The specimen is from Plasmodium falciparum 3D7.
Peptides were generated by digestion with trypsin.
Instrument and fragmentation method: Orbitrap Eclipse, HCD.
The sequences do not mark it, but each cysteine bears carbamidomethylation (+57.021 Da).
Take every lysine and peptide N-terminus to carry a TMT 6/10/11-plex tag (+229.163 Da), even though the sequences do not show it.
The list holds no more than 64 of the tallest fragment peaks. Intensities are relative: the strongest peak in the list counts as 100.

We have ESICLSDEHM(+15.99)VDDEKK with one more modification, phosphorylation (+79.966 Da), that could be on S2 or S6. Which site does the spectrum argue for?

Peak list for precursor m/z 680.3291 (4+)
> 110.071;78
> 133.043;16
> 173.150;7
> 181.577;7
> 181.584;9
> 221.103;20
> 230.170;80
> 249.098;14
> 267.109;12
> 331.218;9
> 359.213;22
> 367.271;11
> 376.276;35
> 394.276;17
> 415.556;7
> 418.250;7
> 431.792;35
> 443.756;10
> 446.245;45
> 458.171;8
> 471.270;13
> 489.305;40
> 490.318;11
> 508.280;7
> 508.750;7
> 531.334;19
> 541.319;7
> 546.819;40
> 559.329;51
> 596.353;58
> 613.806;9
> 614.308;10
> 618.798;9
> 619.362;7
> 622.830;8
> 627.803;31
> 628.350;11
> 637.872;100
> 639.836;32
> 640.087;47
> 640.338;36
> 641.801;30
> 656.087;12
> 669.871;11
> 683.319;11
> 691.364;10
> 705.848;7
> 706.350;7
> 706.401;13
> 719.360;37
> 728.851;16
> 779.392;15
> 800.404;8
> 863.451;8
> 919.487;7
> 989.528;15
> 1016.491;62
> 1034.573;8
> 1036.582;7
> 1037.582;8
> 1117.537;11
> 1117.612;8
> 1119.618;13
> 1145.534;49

The modification is located at S6, i.e. ESICLS(+79.97)DEHM(+15.99)VDDEKK. Take b2 at 446.245, b3 at 559.329 and b4 at 719.360: this evidence fits S6 and not S2.

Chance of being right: 0.99
Interpreted peaks: 110.071 = imm(H), 133.043 = imm(C(cam)), 230.170 = intact tag, 249.098 = internal-EH-H2O, 267.109 = internal-EH, 331.218 = a1, 359.213 = b1, 367.271 = y2++, 376.276 = y1, 418.250 = a2, 431.792 = y3++, 446.245 = b2, 489.305 = y4++, 531.334 = a3, 541.319 = b3-H2O, 546.819 = y5++, 559.329 = b3, 596.353 = y6++, 637.872 = y7-CH4SO++, 641.801 = b9-H3PO4++, 669.871 = y7++, 691.364 = a4, 719.360 = b4, 1016.491 = b7-H3PO4, 1145.534 = b8-H3PO4